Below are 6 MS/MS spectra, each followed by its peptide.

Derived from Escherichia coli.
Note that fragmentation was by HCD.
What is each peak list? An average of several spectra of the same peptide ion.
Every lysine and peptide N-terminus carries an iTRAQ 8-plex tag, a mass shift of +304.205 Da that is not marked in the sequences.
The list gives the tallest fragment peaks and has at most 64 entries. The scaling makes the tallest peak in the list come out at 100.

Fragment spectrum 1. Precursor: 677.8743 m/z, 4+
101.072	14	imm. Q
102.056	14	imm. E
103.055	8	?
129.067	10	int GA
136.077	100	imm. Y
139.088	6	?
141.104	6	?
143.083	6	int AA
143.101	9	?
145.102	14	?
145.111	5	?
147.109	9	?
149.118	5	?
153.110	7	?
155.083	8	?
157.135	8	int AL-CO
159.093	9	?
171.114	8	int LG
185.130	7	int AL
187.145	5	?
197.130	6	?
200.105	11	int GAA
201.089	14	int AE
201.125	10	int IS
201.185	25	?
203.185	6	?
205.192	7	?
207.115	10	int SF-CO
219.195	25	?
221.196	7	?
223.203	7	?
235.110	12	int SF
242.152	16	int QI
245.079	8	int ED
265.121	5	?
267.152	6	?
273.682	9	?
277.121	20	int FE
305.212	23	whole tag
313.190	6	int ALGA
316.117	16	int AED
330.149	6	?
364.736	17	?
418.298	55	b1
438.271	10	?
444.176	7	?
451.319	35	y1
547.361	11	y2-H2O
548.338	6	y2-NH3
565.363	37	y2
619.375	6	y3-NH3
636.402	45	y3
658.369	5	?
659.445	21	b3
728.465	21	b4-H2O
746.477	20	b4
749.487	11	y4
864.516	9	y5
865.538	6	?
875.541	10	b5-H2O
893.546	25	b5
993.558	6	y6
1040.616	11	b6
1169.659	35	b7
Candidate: LQISFFEYALGAAEDIANK, probability 99%
Chemical formula: C111[13C]14H194N28[15N]2O36

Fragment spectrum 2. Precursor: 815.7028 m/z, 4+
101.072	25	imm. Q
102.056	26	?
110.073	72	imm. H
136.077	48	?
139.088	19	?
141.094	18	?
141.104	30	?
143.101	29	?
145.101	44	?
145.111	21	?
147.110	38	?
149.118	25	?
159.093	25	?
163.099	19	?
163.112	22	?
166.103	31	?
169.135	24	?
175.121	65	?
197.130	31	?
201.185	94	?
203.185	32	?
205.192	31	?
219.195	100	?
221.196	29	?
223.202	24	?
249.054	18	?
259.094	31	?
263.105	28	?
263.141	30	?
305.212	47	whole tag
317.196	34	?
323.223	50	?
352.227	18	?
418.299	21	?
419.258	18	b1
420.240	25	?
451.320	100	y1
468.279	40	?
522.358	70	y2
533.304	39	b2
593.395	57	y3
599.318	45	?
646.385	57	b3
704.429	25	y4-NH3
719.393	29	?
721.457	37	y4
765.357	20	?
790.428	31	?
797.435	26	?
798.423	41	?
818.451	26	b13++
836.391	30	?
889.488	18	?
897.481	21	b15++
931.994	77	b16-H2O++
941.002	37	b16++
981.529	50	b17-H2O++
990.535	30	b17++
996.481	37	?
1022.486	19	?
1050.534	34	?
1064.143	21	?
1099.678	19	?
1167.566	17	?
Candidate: NNIPVIAQHTGADSASVIFDAIQAAK, probability 90%
Chemical formula: C130[13C]14H235N39[15N]2O44

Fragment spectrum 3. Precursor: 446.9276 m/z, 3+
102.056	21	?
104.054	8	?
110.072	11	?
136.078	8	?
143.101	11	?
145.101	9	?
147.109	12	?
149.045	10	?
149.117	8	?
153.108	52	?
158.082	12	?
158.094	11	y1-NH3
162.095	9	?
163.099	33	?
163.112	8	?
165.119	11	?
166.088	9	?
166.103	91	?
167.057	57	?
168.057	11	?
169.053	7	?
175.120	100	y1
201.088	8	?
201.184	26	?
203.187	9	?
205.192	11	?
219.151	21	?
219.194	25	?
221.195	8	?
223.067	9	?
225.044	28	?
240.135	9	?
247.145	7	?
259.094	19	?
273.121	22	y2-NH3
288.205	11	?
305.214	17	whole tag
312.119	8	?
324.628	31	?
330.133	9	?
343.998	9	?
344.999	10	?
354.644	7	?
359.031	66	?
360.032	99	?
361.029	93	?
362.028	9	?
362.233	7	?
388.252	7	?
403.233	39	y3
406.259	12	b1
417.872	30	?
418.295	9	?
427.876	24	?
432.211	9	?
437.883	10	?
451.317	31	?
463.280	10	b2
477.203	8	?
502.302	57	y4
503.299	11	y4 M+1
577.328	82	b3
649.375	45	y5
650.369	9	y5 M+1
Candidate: TGNIFVLDR, probability 99%
Chemical formula: C53[13C]7H99N16[15N]O17

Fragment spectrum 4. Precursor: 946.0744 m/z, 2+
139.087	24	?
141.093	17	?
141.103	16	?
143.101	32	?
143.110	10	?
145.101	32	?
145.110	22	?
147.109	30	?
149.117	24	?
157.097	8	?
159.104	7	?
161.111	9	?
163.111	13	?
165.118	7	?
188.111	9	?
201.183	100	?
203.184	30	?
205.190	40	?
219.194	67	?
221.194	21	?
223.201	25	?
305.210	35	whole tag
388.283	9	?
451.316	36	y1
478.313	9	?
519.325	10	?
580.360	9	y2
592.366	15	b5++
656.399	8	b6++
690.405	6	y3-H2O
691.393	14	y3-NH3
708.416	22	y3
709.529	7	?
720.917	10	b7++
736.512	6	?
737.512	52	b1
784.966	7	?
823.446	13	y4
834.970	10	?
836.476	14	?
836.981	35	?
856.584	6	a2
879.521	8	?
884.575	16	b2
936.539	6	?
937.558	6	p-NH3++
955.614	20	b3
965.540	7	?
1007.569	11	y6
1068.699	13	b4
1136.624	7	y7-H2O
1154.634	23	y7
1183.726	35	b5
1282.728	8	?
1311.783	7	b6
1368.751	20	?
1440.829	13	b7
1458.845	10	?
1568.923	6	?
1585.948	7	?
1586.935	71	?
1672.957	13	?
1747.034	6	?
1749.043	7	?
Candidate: KFAIDQEK, probability 99%
Chemical formula: C65[13C]21H143N20[15N]3O23

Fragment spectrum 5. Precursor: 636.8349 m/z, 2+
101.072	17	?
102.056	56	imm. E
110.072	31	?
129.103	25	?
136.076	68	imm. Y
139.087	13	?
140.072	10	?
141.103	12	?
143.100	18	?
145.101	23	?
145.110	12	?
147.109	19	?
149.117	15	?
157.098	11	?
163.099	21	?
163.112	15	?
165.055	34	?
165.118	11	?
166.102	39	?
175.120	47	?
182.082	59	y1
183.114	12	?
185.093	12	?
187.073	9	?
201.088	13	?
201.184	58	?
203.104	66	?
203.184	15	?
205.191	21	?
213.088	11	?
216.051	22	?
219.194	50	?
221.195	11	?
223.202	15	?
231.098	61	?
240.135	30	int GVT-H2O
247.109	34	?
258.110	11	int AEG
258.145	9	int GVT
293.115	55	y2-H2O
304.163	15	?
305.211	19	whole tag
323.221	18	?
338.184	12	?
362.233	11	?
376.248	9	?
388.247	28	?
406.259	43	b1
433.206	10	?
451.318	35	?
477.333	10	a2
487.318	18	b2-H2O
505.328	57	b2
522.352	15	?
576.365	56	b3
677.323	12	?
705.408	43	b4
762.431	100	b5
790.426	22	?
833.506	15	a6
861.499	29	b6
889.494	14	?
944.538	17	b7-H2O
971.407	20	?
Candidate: TVAEGVTEY, probability 99%
Chemical formula: C49[13C]7H89N12[15N]O20

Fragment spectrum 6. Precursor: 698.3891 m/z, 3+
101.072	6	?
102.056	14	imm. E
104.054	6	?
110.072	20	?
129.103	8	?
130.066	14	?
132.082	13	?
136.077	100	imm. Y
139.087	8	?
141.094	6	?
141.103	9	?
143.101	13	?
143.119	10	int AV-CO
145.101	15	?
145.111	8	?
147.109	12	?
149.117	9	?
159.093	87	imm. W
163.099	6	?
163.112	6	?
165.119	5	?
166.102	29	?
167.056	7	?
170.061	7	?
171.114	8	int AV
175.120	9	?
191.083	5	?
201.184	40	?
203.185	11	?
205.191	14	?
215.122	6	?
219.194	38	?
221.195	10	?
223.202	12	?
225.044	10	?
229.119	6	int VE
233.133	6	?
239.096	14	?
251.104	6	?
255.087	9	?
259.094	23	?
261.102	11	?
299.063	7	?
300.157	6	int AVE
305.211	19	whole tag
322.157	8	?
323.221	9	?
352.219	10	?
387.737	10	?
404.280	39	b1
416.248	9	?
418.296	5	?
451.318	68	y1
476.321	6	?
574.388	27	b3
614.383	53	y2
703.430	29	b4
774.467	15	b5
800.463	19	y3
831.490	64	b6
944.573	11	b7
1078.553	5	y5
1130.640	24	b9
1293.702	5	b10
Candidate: VAVEAGIADYWYK, probability 99%
Chemical formula: C85[13C]14H149N21[15N]2O26